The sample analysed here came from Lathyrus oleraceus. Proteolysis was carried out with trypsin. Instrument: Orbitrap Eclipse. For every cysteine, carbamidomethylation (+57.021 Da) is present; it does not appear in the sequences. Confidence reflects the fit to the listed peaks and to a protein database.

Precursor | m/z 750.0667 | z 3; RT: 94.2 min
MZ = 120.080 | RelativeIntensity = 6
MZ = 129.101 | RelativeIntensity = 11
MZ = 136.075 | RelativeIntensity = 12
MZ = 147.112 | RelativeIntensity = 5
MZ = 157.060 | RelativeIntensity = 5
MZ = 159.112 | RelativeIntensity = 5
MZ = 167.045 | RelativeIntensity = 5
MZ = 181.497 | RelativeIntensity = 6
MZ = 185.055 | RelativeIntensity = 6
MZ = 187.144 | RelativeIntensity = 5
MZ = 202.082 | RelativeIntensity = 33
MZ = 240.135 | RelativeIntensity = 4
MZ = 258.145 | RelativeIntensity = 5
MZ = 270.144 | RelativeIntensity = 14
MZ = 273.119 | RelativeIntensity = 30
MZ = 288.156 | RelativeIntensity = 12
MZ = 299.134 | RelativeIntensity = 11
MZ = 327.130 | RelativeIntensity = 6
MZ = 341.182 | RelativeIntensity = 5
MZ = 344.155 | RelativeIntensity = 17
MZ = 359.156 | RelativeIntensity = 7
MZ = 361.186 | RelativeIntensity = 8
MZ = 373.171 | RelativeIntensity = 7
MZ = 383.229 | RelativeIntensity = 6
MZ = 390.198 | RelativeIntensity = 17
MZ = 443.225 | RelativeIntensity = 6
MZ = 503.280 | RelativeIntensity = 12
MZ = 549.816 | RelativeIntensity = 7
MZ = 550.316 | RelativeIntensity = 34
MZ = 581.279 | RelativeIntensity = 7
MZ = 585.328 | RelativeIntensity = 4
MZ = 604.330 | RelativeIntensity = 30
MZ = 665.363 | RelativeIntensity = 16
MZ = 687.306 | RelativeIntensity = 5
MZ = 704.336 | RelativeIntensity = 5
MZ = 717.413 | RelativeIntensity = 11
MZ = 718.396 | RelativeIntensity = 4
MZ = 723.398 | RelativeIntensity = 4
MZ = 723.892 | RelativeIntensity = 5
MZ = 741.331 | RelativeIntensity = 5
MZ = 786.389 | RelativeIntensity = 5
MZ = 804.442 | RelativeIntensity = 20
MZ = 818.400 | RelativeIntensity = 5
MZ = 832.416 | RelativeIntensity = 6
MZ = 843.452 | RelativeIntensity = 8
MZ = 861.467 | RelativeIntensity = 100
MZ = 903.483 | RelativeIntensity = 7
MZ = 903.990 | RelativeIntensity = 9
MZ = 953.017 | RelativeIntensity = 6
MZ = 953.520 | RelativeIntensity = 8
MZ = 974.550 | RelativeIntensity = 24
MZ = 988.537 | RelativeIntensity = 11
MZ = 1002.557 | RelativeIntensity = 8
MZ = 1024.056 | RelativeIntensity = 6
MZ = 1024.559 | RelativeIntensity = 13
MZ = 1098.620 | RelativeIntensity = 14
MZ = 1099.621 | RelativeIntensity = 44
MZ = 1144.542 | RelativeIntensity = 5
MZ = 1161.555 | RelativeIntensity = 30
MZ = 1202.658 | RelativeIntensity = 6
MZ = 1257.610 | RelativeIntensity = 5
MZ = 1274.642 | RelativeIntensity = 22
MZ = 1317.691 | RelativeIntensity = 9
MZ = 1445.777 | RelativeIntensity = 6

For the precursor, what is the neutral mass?
2247.178 Da = 3 × (m/z − 1.00728).

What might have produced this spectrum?
SNAAVNFVKDDLIGSLTLNEK (secure, 99%)

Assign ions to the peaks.
imm. F: 120.080
y1-H2O: 129.101
y1: 147.112
b2-NH3: 185.055
b2: 202.082
y2-H2O: 258.145
b3: 273.119
b4-NH3: 327.130
b4: 344.155
internal KDD: 359.156
internal VNF: 361.186
y3-NH3: 373.171
y3: 390.198
b5: 443.225
y4: 503.280
b11++: 581.279
y5: 604.330
b7-NH3: 687.306
b7: 704.336
y6: 717.413
y13++: 723.398
y7: 804.442
y8-H2O: 843.452
y8: 861.467
y16++: 903.483
y16++ iso1: 903.990
y17++: 953.017
y17++ iso1: 953.520
y9: 974.550
y18++: 988.537
y19++: 1024.056
y19++ iso1: 1024.559
b11: 1161.555
y11: 1202.658
b12-NH3: 1257.610
b12: 1274.642
y12: 1317.691
y13: 1445.777

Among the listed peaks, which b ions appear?
b2, b3, b4, b5, b7, b11 and b12.